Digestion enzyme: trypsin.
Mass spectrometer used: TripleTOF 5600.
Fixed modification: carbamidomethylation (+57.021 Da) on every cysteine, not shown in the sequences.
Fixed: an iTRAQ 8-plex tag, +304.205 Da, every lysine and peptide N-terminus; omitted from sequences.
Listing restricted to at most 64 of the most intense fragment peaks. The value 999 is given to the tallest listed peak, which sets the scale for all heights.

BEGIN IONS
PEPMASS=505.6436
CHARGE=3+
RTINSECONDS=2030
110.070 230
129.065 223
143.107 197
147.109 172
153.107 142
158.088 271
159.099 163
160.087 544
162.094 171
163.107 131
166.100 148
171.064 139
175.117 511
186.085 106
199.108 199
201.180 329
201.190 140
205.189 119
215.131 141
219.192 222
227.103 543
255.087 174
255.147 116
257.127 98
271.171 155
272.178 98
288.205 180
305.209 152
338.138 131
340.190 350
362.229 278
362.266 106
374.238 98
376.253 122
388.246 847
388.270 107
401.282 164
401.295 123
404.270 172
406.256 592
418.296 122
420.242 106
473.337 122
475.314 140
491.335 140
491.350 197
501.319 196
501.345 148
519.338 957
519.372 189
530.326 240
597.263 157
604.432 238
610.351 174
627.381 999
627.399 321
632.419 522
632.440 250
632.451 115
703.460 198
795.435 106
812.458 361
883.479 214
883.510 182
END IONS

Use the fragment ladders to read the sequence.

The neutral mass calculated from the precursor m/z 505.6436 and charge 3+ is 1513.909 Da.

y series from the C-terminal end, starting value H2O + H+ (19.018):
y1 175.117: +156.099 = R
y2 288.205: +113.088 = L/I
y3 401.282: +113.077 = L/I
y4 530.326: +129.044 = E
y5 627.381: +97.055 = P
y7 812.458: +185.077 = a gap that could be A + N, or G + Q
y8 883.510: +71.052 = A
Last y ion to MH+: 631.41 = an unread stretch

From the N-terminus, the b series, with one proton (1.007) as its origin:
b1 406.256: +405.249 = T with the terminal +304.21
b2 519.338: +113.082 = L/I
b3 632.419: +113.081 = L/I
b4 703.460: +71.041 = A

Partial sequence: TLLA[185.077 Da]PELLR. L stands for leucine or isoleucine, which have the same mass.

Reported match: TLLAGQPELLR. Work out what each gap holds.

185.077 Da is GQ, whose residues add up to 185.080.
The peptide's calculated mass is 1513.913 Da.

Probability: 99%
Fragment ions: 158.088 = y1-NH3 | 175.117 = y1 | 271.171 = y2-NH3 | 288.205 = y2 | 305.209 = whole tag | 401.282 = y3 | 406.256 = b1 | 491.350 = a2 | 519.338 = b2 | 530.326 = y4 | 604.432 = a3 | 610.351 = y5-NH3 | 627.381 = y5 | 632.419 = b3 | 703.460 = b4 | 795.435 = y7-NH3 | 812.458 = y7 | 883.510 = y8